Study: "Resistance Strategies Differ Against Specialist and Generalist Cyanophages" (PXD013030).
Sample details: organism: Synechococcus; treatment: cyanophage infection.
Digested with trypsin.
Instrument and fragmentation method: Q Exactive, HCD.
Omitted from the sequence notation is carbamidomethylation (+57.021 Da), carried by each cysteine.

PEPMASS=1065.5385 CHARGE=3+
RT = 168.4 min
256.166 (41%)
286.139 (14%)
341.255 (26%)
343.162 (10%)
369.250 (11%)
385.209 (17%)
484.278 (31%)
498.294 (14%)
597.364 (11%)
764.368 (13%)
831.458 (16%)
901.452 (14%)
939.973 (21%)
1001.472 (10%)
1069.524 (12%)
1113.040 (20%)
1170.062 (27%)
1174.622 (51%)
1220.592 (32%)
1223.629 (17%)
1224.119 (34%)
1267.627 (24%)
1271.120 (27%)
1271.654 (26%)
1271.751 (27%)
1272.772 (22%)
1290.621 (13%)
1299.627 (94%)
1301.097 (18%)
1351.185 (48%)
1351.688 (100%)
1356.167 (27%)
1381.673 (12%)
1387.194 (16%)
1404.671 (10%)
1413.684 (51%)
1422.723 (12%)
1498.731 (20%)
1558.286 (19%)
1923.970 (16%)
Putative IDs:
1. VVGIDLGTTNSCVSVM(+15.99)EGGKPTVIANAEGFR (90%)
PTMs: oxidation on M16
Monoisotopic mass: 3193.5747 Da
Precursor error: +5.9 ppm
Bonds covered: 13 of 30
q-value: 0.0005
Order not fixed by the main ion series: C12-V13, S14-K20, P21-I24, A25-R31
Interpreted peaks: 1299.627 [y25²⁺]; 1174.622 [y11]; 1413.684 [y27²⁺]; 256.166 [b3]; 1220.592 [y23²⁺]; 484.278 [b5]; 1356.167 [y26²⁺]; 1271.120 [y24²⁺]; 1170.062 [y22²⁺]; 341.255 [a4]; 1267.627 [y25-CH4SO²⁺]; 939.973 [y18²⁺]; 1498.731 [y29²⁺]; 1113.040 [y21²⁺]; 385.209 [internal VGID]; 286.139 [internal GID]; 764.368 [y7]; 1290.621 [y25-H2O²⁺]; 1069.524 [y20²⁺]; 1381.673 [y27-CH4SO²⁺]; 369.250 [b4]; 597.364 [b6]; 1404.671 [y27-H2O²⁺]